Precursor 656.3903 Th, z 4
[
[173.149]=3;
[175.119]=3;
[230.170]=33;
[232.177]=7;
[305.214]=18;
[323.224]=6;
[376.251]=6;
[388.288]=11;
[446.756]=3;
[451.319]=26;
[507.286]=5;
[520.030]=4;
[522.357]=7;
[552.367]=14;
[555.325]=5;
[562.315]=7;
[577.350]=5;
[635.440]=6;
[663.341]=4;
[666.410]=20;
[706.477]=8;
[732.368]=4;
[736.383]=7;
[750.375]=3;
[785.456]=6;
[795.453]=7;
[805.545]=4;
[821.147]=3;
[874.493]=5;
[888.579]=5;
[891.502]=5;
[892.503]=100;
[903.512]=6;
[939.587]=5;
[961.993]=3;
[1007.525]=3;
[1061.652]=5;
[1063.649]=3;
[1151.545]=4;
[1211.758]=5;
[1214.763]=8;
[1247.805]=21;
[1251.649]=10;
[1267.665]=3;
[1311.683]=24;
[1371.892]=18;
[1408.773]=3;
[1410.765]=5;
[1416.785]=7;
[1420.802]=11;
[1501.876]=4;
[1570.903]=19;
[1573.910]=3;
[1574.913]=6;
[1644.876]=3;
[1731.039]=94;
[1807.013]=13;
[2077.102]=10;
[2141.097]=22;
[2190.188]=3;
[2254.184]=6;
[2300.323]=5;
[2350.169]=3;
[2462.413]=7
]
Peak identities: 451.32 (y1 +K(tmtpro)) | 552.37 (y2 +T) | 666.41 (y3 +N) | 795.45 (y4 +E) | 892.50 (y5 +P) | 446.76 (y5^2+) | 1007.53 (y6 +D) | 1251.65 (y8 +PF) | 507.29 (b1 +(tmtpro)-W(ox)) | 939.59 (b2 +K(tmtpro)) | 1371.89 (b3 +K(tmtpro)) | 1731.04 (b6 +PFD) | 874.49 (y5-H2O) | 305.21 (whole tag)
Interpretation: (tmtpro)-W(ox)K(tmtpro)K(tmtpro)PFDPENTK(tmtpro)
Confidence: high, 90%
Modified residues: a TMTpro tag on the N-terminus, oxidation on W1, a TMTpro tag on K2, a TMTpro tag on K3 and a TMTpro tag on K11
Chemical formula: C97[13C]28H196N20[15N]8O31
Error: -0.1 ppm
Protein: Alpha-1-antitrypsin 1-5 (Serpina1e, Q00898)
Position in protein: 212-222

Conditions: Sample organism: Mus musculus. enzyme=trypsin. The experiment used Orbitrap Fusion Lumos as its mass spectrometer.